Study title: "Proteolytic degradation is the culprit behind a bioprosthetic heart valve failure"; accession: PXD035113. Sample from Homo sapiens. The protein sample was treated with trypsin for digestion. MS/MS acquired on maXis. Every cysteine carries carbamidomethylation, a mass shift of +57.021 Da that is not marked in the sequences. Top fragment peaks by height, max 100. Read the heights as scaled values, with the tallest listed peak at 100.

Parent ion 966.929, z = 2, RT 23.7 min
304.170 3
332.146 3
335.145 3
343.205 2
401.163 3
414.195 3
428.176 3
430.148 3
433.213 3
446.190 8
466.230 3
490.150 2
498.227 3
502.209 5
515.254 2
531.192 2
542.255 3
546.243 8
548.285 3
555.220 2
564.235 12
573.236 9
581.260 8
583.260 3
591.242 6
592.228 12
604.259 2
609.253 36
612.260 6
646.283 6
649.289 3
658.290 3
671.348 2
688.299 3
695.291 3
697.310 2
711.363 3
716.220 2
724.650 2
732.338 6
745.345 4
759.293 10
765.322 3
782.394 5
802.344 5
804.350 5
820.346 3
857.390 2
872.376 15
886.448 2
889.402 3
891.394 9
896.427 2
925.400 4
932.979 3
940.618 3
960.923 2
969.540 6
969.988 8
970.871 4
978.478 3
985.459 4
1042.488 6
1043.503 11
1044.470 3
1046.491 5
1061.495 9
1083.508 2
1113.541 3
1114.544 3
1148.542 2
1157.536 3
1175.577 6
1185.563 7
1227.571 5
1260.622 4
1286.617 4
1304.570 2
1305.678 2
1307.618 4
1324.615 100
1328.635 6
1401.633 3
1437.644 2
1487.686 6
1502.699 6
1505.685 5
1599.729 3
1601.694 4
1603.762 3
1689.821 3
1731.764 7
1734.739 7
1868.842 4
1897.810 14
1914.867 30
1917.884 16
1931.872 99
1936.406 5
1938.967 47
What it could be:
* TTENYPNAGLIM[Oxidation]NYCR [99%]
Chemical formula: C81H125N23O28S2; Taxon: Homo sapiens; Neutral mass: 1931.843 Da
Peak assignments: {"332.146": "b3", "335.145": "y2", "428.176": "b4-18", "446.190": "b4", "581.260": "a5", "591.242": "b5-18", "592.228": "b5-17", "609.253": "b5", "612.260": "y4", "688.299": "b6-18", "695.291": "y5-64", "759.293": "y5", "802.344": "b7-18", "820.346": "b7", "872.376": "y6", "891.394": "b8", "985.459": "y7", "1042.488": "y8", "1044.470": "b10-17", "1061.495": "b10", "1157.536": "b11-17", "1227.571": "y10", "1260.622": "y11-64", "1304.570": "b12-17", "1324.615": "y11", "1487.686": "y12", "1601.694": "y13"}